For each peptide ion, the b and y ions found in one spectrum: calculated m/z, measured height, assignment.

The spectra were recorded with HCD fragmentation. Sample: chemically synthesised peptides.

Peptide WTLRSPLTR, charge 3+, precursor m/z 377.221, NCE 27
175.119 125 "y1"
243.655 20 "y4++"
276.167 70 "y2"
287.171 4 "y5++"
288.134 7 "b2"
365.222 34 "y6++"
389.251 44 "y3"
401.218 9 "b3"
421.764 258 "y7++"
472.288 999 "y8++"
486.303 59 "y4"
573.336 51 "y5"
644.352 2 "b5"

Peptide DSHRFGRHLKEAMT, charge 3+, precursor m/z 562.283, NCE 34
120.066 999 "y1"
203.066 21 "b2"
248.617 18 "b4++"
251.106 309 "y2"
322.151 8 "b5++"
340.125 21 "b3"
415.215 20 "y7++"
428.712 203 "b7++"
521.777 8 "y9++"
553.784 230 "b9++"
595.311 16 "y10++"
617.831 347 "b10++"
673.362 158 "y11++"
682.353 517 "b11++"
692.365 13 "y6"
717.871 559 "b12++"
783.391 322 "b13++"
829.424 15 "y7"
856.417 17 "b7"

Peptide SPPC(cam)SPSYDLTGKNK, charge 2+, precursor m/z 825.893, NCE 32
147.113 22 "y1"
185.092 489 "b2"
261.156 161 "y2"
282.145 92 "b3"
389.251 21 "y3"
442.175 147 "b4"
446.272 125 "y4"
529.208 139 "b5"
547.320 105 "y5"
660.404 184 "y6"
685.324 53 "y12++"
733.851 467 "y13++"
775.431 60 "y7"
782.377 999 "y14++"
1025.526 57 "y9"
1122.579 563 "y10"
1209.611 290 "y11"
1369.642 135 "y12"
1466.694 636 "y13"

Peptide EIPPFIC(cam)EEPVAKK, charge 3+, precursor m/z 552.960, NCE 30
147.113 71 "y1"
243.134 62 "b2"
271.687 137 "y5++"
275.208 44 "y2"
346.245 59 "y3"
445.313 26 "y4"
480.745 12 "y8++"
537.287 9 "y9++"
542.366 282 "y5"
610.821 24 "y10++"
659.347 268 "y11++"
671.409 30 "y6"
707.874 999 "y12++"
800.451 31 "y7"
960.482 44 "y8"
1073.566 35 "y9"
1220.634 20 "y10"
1317.687 9 "y11"

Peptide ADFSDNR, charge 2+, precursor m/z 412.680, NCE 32
175.119 307 "y1"
187.071 295 "b2"
289.162 999 "y2"
404.189 223 "y3"
491.221 872 "y4"
638.289 744 "y5"
753.316 260 "y6"

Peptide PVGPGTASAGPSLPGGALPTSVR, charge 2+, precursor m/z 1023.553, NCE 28
175.119 204 "y1"
197.128 62 "b2"
559.320 443 "y5"
580.309 160 "b7"
667.341 118 "b8"
738.378 178 "b9"
896.981 381 "y20++"
925.492 762 "y21++"
954.537 999 "y10"
975.026 118 "y22++"
979.484 96 "b12"
1092.568 219 "b13"
1251.706 363 "y13"
1308.727 472 "y14"
1379.764 254 "y15"
1466.796 251 "y16"
1537.833 153 "y17"

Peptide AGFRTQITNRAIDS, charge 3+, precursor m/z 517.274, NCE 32
106.050 396 "y1"
129.066 146 "b2"
216.621 9 "b4++"
221.077 384 "y2"
267.145 11 "b5++"
276.134 5 "b3"
331.174 131 "b6++"
334.161 8 "y3"
387.716 25 "b7++"
388.698 7 "y7++"
432.235 70 "b4"
438.240 68 "b8++"
509.270 37 "y9++"
533.283 89 "b5"
561.299 48 "y5"
573.312 312 "b10++"
608.831 416 "b11++"
637.844 84 "y11++"
661.342 655 "b6"
665.373 489 "b12++"
675.342 346 "y6"
711.378 387 "y12++"
722.886 999 "b13++"
739.889 609 "y13++"
774.426 157 "b7"
776.390 645 "y7"
875.473 35 "b8"
889.474 115 "y8"
1017.532 7 "y9"
1118.580 11 "y10"

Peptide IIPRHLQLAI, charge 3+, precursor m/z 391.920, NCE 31
132.102 999 "y1"
203.139 341 "y2"
227.175 403 "b2"
309.198 48 "b5++"
365.740 81 "b6++"
429.769 659 "b7++"
480.329 58 "b4"
486.311 110 "b8++"
617.388 293 "b5"
730.472 315 "b6"
858.531 289 "b7"

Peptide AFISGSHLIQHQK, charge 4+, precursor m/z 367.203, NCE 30
147.113 207 "y1"
219.113 269 "b2"
275.171 232 "y2"
349.861 29 "y9+++"
378.872 86 "y10+++"
412.230 364 "y3"
452.262 338 "y7++"
495.778 156 "y8++"
524.288 292 "y9++"
540.289 196 "y4"
567.804 999 "y10++"
596.317 69 "b11++"
624.346 31 "y11++"
653.373 460 "y5"
766.457 442 "y6"

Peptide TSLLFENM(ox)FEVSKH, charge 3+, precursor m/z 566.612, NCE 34
156.077 999 "y1"
189.087 402 "b2"
302.171 151 "b3"
371.204 268 "y3"
373.695 12 "y6++"
447.213 40 "y7++"
470.272 192 "y4"
504.234 147 "y8++"
562.324 9 "b5"
568.756 98 "y9++"
599.315 141 "y5"
642.290 259 "y10++"
698.832 108 "y11++"
746.383 177 "y6"
755.374 28 "y12++"
798.890 9 "y13++"
805.409 8 "b7"
893.419 47 "y7"
1007.461 93 "y8"
1136.504 78 "y9"
1283.573 55 "y10"
1396.657 6 "y11"

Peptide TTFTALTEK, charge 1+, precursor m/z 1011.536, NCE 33
147.113 196 "y1"
203.103 225 "b2"
276.155 189 "y2"
350.171 183 "b3"
377.203 999 "y3"
451.219 341 "b4"
490.287 819 "y4"
522.256 316 "b5"
561.324 439 "y5"
635.340 223 "b6"
662.372 441 "y6"
809.440 251 "y7"

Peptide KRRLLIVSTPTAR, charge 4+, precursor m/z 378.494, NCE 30
175.119 396 "y1"
221.156 22 "b3++"
222.632 476 "y4++"
246.156 210 "y2"
260.857 17 "b6+++"
277.698 26 "b4++"
334.240 143 "b5++"
347.204 753 "y3"
390.782 574 "b6++"
440.316 500 "b7++"
441.304 52 "b3"
444.257 999 "y4"
483.832 330 "b8++"
534.356 102 "b9++"
780.557 14 "b6"

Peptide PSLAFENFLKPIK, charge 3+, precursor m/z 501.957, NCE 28
147.113 256 "y1"
185.092 375 "b2"
298.176 143 "b3"
357.250 431 "y3"
369.213 238 "b4"
373.252 72 "y6++"
430.274 142 "y7++"
485.345 166 "y4"
494.795 41 "y8++"
516.282 140 "b5"
568.329 238 "y9++"
598.429 226 "y5"
603.848 573 "y10++"
622.837 33 "b11++"
645.324 104 "b6"
660.390 595 "y11++"
679.379 59 "b12++"
703.906 999 "y12++"
745.497 119 "y6"
759.367 150 "b7"
859.540 114 "y7"
906.436 49 "b8"
988.583 101 "y8"
1019.520 35 "b9"
1135.651 43 "y9"
1206.688 46 "y10"

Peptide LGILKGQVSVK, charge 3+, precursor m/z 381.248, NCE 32
147.113 322 "y1"
171.113 344 "b2"
246.181 120 "y2"
284.197 66 "b3"
333.213 189 "y3"
373.232 299 "y7++"
429.774 229 "y8++"
432.282 120 "y4"
486.316 42 "y9++"
514.827 264 "y10++"
560.340 38 "y5"
617.362 999 "y6"
710.456 8 "b7"
745.457 576 "y7"
858.541 257 "y8"